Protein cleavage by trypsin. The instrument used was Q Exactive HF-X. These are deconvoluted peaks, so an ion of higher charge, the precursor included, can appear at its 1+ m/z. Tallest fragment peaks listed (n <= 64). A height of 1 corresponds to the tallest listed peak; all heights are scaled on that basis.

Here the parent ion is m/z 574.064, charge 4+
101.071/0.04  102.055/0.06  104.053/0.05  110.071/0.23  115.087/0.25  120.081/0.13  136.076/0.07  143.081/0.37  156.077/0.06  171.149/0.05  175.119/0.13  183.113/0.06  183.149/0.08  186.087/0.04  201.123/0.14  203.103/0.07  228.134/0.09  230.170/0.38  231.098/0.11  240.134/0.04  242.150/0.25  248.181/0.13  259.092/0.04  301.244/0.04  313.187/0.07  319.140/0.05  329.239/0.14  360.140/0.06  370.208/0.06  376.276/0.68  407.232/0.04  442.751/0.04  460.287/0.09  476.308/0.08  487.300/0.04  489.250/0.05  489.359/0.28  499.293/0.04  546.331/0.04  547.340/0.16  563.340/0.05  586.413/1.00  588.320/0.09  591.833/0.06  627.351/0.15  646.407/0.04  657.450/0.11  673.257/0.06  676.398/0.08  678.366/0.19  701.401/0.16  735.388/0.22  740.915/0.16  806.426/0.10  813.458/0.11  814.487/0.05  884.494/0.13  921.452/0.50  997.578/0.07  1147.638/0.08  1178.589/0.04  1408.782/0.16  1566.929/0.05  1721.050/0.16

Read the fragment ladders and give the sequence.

The precursor sits at m/z 574.064 with charge 4+, so the neutral mass is 2292.227 Da.

Series: y; read from: C-terminus; start: water plus a proton (19.018):
y1 376.276: +357.258 = K(+229.16)
y2 489.359: +113.083 = L/I
y3 586.413: +97.054 = P
y4 657.450: +71.037 = A
MH+ - last y ion: 1635.78 = residues not identified by this step

b ladder from the N-terminus, baseline proton = 1.007:
b1 329.239: +328.232 = V with the terminal +229.16
b2 476.308: +147.069 = F
b3 563.340: +87.032 = S
b4 678.366: +115.026 = a mass that would fit D
b5 735.388: +57.022 = G
b6 806.426: +71.038 = A
b7 921.452: +115.026 = D
b ion 1178.589: +257.137 = a gap, perhaps R + T

Joining the ladders at b 1178.589 and y 657.450: 458.20 = residues not identified by this step

Combined: [+229.1629]-VFS[gap 115.026]GAD[gap 257.137][gap 458.20]APLK[+229.1629]. These steps give only the mass of each gap. Each L may be isoleucine.

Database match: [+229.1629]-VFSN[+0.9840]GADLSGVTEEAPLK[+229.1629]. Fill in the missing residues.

N[+0.9840] accounts for the 115.026 gap (calc. 115.027).
LSG accounts for the 257.137 gap (calc. 257.138).
VTEE accounts for the 458.20 gap (calc. 458.201).
Its calculated mass is 2292.225 Da, and the precursor gives 2292.227.

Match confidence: 0.99
Assigned peaks: immonium E = 102.06, immonium F = 120.08, LS-H2O internal = 183.11, LS internal = 201.12, TE-CO internal = 203.10, cleaved tag = 230.17, TE internal = 231.10, EE internal = 259.09, a1 = 301.24, b1 = 329.24, TEE internal = 360.14, y1 = 376.28, b2 = 476.31, y2 = 489.36, b3 = 563.34, y3 = 586.41, y4 = 657.45, b4 = 678.37, b5 = 735.39, b6 = 806.43, b7 = 921.45, b10 = 1178.59